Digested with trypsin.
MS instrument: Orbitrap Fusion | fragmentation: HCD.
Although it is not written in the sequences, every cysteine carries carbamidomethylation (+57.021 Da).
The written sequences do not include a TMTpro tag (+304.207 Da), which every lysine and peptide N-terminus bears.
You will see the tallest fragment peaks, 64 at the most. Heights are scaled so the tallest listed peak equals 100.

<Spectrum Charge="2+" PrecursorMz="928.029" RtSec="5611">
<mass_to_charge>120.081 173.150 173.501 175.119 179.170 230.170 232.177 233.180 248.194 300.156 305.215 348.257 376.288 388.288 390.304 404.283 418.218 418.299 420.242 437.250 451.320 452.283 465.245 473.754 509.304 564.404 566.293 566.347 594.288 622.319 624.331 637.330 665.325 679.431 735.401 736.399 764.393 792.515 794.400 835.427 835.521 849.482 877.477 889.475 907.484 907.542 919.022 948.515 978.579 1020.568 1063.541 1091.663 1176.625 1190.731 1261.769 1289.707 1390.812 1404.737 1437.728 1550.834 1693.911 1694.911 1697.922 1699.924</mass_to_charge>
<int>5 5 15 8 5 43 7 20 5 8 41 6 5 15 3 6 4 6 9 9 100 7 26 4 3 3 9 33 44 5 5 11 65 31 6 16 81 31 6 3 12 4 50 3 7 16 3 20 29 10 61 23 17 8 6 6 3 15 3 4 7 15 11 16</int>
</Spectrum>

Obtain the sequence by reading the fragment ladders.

The neutral mass calculated from the precursor m/z 928.029 and charge 2+ is 1854.043 Da.

y ions in order from the C-terminus, measured from water plus a proton (19.018):
y1 451.320: +432.302 = K(+304.21)
y2 566.347: +115.027 = D
y3 679.431: +113.084 = L/I
y4 792.515: +113.084 = L/I
y5 907.542: +115.027 = D
y6 978.579: +71.037 = A
y7 1091.663: +113.084 = L/I
y8 1190.731: +99.068 = V
y9 1261.769: +71.038 = A
y10 1390.812: +129.043 = E
Taking the last y ion from MH+ leaves 464.24 = C(+57.02) with the terminal +304.21

b ladder, starting at 1.007 for a proton, read from the N-terminus:
b1 465.245: +464.238 = C(+57.02) with the terminal +304.21
b2 594.288: +129.043 = E
b3 665.325: +71.037 = A
b4 764.393: +99.068 = V
b5 877.477: +113.084 = L/I
b6 948.515: +71.038 = A
b7 1063.541: +115.026 = D
b8 1176.625: +113.084 = L/I
b9 1289.707: +113.082 = L/I
b10 1404.737: +115.030 = D
Interval from the last b ion to the full peptide (MH+ less H2O): 432.30 = K(+304.21)

The matched sequence, CEAVIADILDK, has a theoretical mass of 1854.042 Da. The steps do not tell L from I, so the letters chosen there are not shown by the ladders.

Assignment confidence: firm
Ion assignments:
int(EAV) 300.156
cleaved tag 305.215
a1 437.250
y1 451.320
b1 465.245
a2 566.293
y2 566.347
b2 594.288
a3 637.330
b3 665.325
y3 679.431
a4 736.399
b4 764.393
y4 792.515
a5 849.482
b5 877.477
y5 907.542
precursor-H2O++ 919.022
b6 948.515
y6 978.579
b7 1063.541
y7 1091.663
b8 1176.625
y8 1190.731
y9 1261.769
b9 1289.707
y10 1390.812
b10 1404.737